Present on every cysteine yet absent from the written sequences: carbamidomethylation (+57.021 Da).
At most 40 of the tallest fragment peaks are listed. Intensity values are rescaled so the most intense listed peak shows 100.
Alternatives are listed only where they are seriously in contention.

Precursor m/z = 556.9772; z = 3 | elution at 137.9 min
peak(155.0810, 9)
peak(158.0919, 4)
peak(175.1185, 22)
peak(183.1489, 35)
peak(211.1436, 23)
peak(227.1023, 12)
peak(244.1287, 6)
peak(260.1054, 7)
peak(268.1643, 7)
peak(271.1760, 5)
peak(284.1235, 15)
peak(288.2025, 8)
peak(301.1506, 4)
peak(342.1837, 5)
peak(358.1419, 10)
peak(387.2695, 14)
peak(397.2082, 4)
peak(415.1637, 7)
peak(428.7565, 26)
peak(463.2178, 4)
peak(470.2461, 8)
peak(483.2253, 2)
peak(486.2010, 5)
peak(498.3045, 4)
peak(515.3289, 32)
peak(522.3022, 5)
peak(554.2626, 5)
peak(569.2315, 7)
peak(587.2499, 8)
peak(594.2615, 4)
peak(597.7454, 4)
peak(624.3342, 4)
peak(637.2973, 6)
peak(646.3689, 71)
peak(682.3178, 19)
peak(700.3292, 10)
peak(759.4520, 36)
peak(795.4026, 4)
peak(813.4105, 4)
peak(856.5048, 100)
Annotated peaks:
m/z 155.0810: b2
m/z 158.0919: y1-NH3
m/z 175.1185: y1
m/z 183.1489: int LP-CO
m/z 211.1436: int LP
m/z 227.1023: int PE
m/z 260.1054: int MQ
m/z 271.1760: y2-NH3
m/z 284.1235: b3
m/z 288.2025: y2
m/z 342.1837: int PLM
m/z 358.1419: int PEM
m/z 387.2695: y3
m/z 415.1637: b4
m/z 428.7565: y7++
m/z 486.2010: b5
m/z 498.3045: y4-NH3
m/z 515.3289: y4
m/z 569.2315: b6-H2O
m/z 587.2499: b6
m/z 646.3689: y5
m/z 682.3178: b7-H2O
m/z 700.3292: b7
m/z 759.4520: y6
m/z 795.4026: b8-H2O
m/z 813.4105: b8
m/z 856.5048: y7
Assignment: GPEMATLLPLMQVIR - 0.99
PTMs: none
Molecular formula: C74H129N19O20S2
Calculated monoisotopic mass: 1667.9103 Da
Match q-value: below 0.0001
From protein: Glutamate--tRNA ligase 1 (gltX1, Q5LWB2)
Taxon: Ruegeria pomeroyi
Order taken from the database: G1-P2

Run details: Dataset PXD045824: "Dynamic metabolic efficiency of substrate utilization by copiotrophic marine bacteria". The study covers Alteromonas macleodii and Ruegeria pomeroyi DSS-3. Experimental condition: strain: DSS-3; material: cells; medium: acetate. Peptides were produced with trypsin as the protease. The measurements were made on Orbitrap Fusion.